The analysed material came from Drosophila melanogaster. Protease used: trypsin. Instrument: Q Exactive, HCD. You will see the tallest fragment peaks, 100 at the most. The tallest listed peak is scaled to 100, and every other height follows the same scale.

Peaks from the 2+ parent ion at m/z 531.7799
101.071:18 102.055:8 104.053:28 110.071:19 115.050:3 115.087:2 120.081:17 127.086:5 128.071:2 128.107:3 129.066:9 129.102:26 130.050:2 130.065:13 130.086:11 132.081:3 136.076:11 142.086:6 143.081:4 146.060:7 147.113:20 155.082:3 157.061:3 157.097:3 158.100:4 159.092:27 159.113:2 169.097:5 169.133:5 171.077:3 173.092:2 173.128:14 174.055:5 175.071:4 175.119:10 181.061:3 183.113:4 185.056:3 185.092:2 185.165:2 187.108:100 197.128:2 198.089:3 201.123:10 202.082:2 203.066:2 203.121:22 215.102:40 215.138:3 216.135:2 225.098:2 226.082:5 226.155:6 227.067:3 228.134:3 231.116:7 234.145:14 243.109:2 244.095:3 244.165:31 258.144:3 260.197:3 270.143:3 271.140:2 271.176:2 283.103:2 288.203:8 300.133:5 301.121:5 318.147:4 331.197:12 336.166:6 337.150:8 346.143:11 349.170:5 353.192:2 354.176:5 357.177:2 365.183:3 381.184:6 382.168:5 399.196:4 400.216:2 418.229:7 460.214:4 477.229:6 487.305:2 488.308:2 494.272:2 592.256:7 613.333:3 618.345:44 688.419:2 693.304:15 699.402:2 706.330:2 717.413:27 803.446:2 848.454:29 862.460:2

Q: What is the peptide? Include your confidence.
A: DVMVSLSSPK
How sure: 0.99

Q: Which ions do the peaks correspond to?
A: [(104.053, "immonium M"), (129.102, "y1-18"), (130.086, "y1-17"), (147.113, "y1"), (157.061, "internal SS-18"), (157.097, "internal SP-28"), (173.128, "internal SL-28"), (175.071, "internal SS"), (183.113, "internal SL-18"), (185.092, "internal SP"), (187.108, "a2"), (201.123, "internal SL"), (203.121, "internal VM-28"), (215.102, "b2"), (226.155, "y2-18"), (231.116, "internal VM"), (244.165, "y2"), (318.147, "a3"), (331.197, "y3"), (346.143, "b3"), (400.216, "y4-18"), (418.229, "y4"), (618.345, "y6"), (699.402, "y7-18"), (717.413, "y7"), (848.454, "y8")]

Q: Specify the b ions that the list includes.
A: b2 and b3.